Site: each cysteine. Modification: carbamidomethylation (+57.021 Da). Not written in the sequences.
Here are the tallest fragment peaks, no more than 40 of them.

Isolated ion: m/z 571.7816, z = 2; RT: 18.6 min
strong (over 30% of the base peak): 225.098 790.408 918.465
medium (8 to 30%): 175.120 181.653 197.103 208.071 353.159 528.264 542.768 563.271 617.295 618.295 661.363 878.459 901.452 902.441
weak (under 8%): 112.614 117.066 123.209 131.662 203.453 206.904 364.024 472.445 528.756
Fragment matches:
mz,ion
175.120,y1
197.103,a2
225.098,b2
353.159,b3
528.264,y9++
563.271,parent-NH3++
661.363,y6
790.408,y7
918.465,y8
Plausible peptides:
1) SHQESQSIAR (0.99)
Mods: none; Explained intensity: 67%; Bonds covered: 5 of 9; Species: Mycobacterium tuberculosis; Observed mass: 1141.549 Da; Residues the ladder does not order: S5-A9

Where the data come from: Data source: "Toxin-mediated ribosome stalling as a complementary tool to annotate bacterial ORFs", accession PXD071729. This one is from Mycobacterium tuberculosis H37Rv. Proteins were digested with trypsin. Measured on Orbitrap Eclipse.